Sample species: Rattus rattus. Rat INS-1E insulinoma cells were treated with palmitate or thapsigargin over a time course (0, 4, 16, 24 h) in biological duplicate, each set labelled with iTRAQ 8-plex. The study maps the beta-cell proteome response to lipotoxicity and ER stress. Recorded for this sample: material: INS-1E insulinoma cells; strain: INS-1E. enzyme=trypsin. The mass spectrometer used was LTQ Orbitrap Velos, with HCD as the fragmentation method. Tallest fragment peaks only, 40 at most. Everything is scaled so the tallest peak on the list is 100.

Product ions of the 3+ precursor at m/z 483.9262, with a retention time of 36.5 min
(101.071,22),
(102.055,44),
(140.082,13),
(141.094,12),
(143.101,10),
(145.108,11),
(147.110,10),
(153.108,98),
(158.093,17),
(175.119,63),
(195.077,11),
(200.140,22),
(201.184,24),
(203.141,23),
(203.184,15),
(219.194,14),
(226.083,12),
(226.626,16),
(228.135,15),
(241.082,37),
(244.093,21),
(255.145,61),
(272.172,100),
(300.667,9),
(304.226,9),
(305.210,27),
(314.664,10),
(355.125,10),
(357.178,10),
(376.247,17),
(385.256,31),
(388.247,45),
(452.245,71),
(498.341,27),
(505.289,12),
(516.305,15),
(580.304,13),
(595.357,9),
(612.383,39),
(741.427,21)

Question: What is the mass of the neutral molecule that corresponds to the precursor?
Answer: Mass (neutral) 1448.757 Da, computed as (m/z − 1.00728) × 3.

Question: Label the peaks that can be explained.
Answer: 101.071 = imm. Q, 102.055 = imm. E, 158.093 = y1-NH3, 175.119 = y1, 200.140 = int(NL-CO), 226.083 = int(EN-H2O), 228.135 = int(NL), 244.093 = int(EN), 255.145 = y2-NH3, 272.172 = y2, 305.210 = whole tag, 357.178 = int(ENL), 385.256 = y3, 452.245 = b1, 498.341 = y4, 516.305 = b2-CH4SO, 580.304 = b2, 595.357 = y5-NH3, 612.383 = y5, 741.427 = y6

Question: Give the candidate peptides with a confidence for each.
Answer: (+304.21)-M(+15.99)QEENLIPR
ID confidence: 99%

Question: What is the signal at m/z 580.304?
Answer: m/z 580.304 = b2; the first 2 residues (MQ), charge 1+.

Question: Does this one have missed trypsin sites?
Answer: No site was missed.